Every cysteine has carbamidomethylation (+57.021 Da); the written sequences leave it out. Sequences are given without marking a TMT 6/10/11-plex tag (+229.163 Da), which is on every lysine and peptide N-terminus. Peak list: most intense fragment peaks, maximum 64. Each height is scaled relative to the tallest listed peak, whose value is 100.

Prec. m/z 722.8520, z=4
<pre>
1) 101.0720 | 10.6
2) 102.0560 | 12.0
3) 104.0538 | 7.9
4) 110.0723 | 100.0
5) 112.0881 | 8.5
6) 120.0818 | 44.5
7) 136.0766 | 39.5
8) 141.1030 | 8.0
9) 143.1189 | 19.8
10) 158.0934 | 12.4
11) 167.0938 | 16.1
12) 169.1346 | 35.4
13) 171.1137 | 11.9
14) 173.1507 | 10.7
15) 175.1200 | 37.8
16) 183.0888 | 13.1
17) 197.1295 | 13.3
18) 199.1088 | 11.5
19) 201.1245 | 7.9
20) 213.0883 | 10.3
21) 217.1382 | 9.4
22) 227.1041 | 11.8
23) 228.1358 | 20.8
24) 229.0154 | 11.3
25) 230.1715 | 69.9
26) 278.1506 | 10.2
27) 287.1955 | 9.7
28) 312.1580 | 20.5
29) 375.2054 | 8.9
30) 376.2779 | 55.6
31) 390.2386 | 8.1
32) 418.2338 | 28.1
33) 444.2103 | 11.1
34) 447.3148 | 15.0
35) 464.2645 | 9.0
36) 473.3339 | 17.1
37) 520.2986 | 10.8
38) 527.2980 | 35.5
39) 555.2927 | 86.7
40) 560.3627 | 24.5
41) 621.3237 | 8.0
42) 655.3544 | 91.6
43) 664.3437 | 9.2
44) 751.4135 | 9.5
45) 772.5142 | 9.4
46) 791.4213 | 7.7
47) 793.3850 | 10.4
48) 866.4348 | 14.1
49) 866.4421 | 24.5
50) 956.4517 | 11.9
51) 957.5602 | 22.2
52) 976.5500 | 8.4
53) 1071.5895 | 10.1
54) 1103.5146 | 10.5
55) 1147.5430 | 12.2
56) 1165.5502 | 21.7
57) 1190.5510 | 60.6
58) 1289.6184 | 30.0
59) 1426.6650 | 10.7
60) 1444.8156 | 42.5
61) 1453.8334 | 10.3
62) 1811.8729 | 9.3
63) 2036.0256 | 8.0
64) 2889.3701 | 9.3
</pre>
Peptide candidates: {"GMHPVDPDSPVTHVSFYEAEAFAR": "high, 99%"}
Monoisotopic mass: 2887.3802 Da | Error: -0.5 ppm | Intensity explained: 60% | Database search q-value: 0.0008 | Taxon: Cupriavidus necator | Precursor neutral mass: 2887.379 Da | Order not shown by the fragments: P4-V5, P7-S9, P10-T12, A19-E20, A21-A23
Assigned peaks:
175.1200,y1
464.2645,y4
664.3437,y6
793.3850,y7
956.4517,y8
1103.5146,y9
1190.5510,y10
1289.6184,y11
1426.6650,y12
287.1955,b1
418.2338,b2
555.2927,b3
278.1506,b3(2+)
751.4135,b5
866.4421,b6
1165.5502,b9
158.0934,y1-NH3
1147.5430,b9-H2O
390.2386,a2
527.2980,a3
169.1346,internal PV-CO
197.1295,internal PV
201.1245,internal VT
213.0883,internal DP
312.1580,internal PVD
102.0560,immonium E
104.0538,immonium M
110.0723,immonium H
112.0881,immonium R-NH3
120.0818,immonium F
136.0766,immonium Y
230.1715,tag ion

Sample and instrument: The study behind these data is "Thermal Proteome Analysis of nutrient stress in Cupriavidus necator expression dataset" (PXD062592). The sample is from Cupriavidus necator H16. The sample: strain: H16; material: cells. The proteins had been digested by trypsin. The measurements were made on Q Exactive. The software merged each recognised isotope cluster into one peak at charge 1.